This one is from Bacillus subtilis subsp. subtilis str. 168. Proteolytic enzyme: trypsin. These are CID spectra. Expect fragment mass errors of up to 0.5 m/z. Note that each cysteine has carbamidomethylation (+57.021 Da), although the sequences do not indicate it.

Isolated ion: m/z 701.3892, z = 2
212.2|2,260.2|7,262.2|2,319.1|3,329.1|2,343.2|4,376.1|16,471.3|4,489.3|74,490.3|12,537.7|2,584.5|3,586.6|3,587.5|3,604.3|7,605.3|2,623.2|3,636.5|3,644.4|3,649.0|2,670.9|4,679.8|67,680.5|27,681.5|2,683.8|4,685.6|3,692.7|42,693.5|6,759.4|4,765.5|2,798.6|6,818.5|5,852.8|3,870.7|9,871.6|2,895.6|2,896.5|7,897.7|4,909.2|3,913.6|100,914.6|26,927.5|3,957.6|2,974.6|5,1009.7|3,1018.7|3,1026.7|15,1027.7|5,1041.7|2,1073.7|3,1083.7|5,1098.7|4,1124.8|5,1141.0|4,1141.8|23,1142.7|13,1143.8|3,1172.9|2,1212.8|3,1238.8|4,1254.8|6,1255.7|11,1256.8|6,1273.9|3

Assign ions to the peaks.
[(262.2, "y2+"), (319.1, "y3+"), (376.1, "y4+"), (489.3, "y5+"), (604.3, "y6+"), (818.5, "y8+"), (974.6, "y9+"), (1073.7, "y10+"), (636.5, "y12++"), (329.1, "b3+"), (584.5, "b5+"), (685.6, "b6+"), (798.6, "b7+"), (913.6, "b8+"), (1026.7, "b9+"), (1083.7, "b10+"), (1255.7, "b12+"), (471.3, "y5-H2O+"), (957.6, "y9-NH3+"), (1254.8, "y12-NH3+"), (212.2, "b2-H2O+"), (895.6, "b8-H2O+"), (896.5, "b8-NH3+"), (692.7, "precursor-H2O++"), (490.3, "y5+ isotope"), (605.3, "y6+ isotope"), (897.7, "b8-NH3+ isotope"), (914.6, "b8+ isotope"), (1027.7, "b9+ isotope"), (1256.8, "b12+ isotope")]

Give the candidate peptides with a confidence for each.
(carb)-SVVVRTLDIGGDK
Confidence in the match: fairly high, 85%

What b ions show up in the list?
b3, b5, b6, b7, b8, b9, b10 and b12.